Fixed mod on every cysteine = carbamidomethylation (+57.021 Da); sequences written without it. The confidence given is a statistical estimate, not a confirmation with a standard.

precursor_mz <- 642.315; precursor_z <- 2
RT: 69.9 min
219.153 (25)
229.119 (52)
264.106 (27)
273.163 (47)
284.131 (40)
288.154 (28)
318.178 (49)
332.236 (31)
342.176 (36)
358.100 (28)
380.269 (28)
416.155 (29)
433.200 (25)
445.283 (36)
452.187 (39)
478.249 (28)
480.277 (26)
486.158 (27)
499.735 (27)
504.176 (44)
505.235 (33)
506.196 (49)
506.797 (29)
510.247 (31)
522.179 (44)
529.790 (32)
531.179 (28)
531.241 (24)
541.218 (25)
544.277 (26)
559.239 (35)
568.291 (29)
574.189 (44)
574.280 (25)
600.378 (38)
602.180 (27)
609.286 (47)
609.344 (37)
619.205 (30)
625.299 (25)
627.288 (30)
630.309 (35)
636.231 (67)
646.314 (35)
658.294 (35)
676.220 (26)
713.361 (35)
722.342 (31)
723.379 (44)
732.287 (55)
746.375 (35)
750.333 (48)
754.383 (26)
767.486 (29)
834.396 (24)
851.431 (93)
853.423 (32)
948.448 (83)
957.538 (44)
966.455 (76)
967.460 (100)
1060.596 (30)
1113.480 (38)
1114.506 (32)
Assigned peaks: 445.283 y4 | 851.431 y7 +ENY | 966.455 y8 +D | 318.178 b3 +GLF | 433.200 b4 +D | 834.396 y7-NH3 | 948.448 y8-H2O | 658.294 b6-H2O
Peptide call: GLFDENYNLAK (confidence 0.90)
Mods: none
Bonds covered: 3 of 10
Source protein: Probable NAD-specific glutamate dehydrogenase (gdh2, Q9USN5)
Protein positions: 629-639

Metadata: The sample was sourced from Schizosaccharomyces pombe 927. Conditions of this sample: material: mitochondria; extract: anti-cMyc immunoprecipitate. Digestion was done with trypsin. Mass spectrometer used: timsTOF Pro.